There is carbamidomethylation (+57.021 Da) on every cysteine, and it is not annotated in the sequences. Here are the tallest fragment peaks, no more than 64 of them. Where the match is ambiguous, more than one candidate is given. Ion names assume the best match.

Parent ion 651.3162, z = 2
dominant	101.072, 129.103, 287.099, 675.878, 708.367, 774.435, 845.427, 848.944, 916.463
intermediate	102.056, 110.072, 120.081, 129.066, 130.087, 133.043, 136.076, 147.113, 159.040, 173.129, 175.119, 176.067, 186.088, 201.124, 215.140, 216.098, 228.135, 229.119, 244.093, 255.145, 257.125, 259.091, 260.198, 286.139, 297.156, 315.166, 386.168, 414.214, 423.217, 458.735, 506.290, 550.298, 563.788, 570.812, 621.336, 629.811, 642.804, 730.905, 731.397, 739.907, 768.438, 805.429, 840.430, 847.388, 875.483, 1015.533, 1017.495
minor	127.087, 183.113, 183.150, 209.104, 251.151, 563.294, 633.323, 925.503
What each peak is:
- 175.119: y1 +R
- 550.298: y4 +FVE
- 621.336: y5 +A
- 708.367: y6 +S
- 845.427: y7 +H
- 423.217: y7++
- 916.463: y8 +A
- 458.735: y8++
- 1015.533: y9 +V
- 159.040: b1 +(carb)-D
- 287.099: b2 +Q
- 386.168: b3 +V
- 414.214: y7-H2O++
- 563.294: y10-H2O++
- 563.788: y10-NH3++
- 642.804: prec-NH3++
- 101.072: immonium Q
- 102.056: immonium E
- 110.072: immonium H
- 120.081: immonium F
Match: (carb)-DQVAHSAFVER - 85%
PTMs: carbamylation on the N-terminus
Elemental formula: C55H84N18O19
Monoisotopic mass: 1300.6160 Da
Intensity explained: 39%
Cleavages seen: 8 of 10
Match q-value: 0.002
Stretches of unproven order: F8-E10

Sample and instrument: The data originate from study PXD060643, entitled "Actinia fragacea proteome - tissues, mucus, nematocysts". The specimen is from Actinia fragacea. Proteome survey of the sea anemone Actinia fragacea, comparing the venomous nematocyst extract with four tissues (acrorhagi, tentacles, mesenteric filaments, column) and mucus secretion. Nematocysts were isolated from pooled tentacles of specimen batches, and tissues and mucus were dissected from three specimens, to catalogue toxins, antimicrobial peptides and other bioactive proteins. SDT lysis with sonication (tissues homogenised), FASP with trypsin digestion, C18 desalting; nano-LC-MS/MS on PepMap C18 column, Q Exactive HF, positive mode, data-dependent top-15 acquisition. The sample was digested using trypsin. The spectra come from Q Exactive HF, and fragmentation was by HCD.